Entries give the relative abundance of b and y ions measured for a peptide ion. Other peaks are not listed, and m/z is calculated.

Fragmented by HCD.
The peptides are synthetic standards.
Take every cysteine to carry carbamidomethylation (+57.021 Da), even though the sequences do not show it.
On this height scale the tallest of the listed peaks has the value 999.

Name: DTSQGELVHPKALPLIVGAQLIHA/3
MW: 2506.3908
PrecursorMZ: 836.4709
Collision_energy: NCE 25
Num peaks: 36
217.082 294 b2
227.114 553 y2
340.198 116 y3
432.173 122 b4
453.282 97 y4
489.194 100 b5
566.348 898 y11 2+
581.341 134 y5
618.237 101 b6
622.890 96 y12 2+
632.320 146 b12 2+
652.378 226 y6
688.862 783 b13 2+
709.399 999 y7
731.321 123 b7
770.982 611 y15 2+
793.930 302 b15 2+
808.468 873 y8
839.512 528 y16 2+
850.473 731 b16 2+
889.046 300 y17 2+
900.007 604 b17 2+
921.552 383 y9
928.517 92 b18 2+
945.588 345 y18 2+
967.448 330 b9
1010.109 133 y19 2+
1028.065 84 b20 2+
1034.636 108 y10
1038.620 789 y20 2+
1084.607 130 b21 2+
1102.649 234 y21 2+
1131.688 637 y11
1141.149 211 b22 2+
1146.165 380 y22 2+
1376.717 206 b13

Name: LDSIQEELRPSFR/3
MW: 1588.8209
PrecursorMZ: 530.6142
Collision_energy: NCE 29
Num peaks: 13
175.119 92 y1
229.118 253 b2
316.150 62 b3
322.187 22 y2
388.232 56 y6 2+
452.754 26 y7 2+
506.272 82 y4
517.275 165 y8 2+
581.304 493 y9 2+
634.828 29 b11 2+
637.846 123 y10 2+
681.362 999 y11 2+
738.876 625 y12 2+

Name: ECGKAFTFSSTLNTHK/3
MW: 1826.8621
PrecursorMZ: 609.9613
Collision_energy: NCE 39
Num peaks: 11
147.113 999 y1
284.172 824 y2
385.219 512 y3
499.262 571 y4
612.346 509 y5
693.302 156 b6
713.394 402 y6
794.350 133 b7
800.426 369 y7
887.458 585 y8
1034.526 132 y9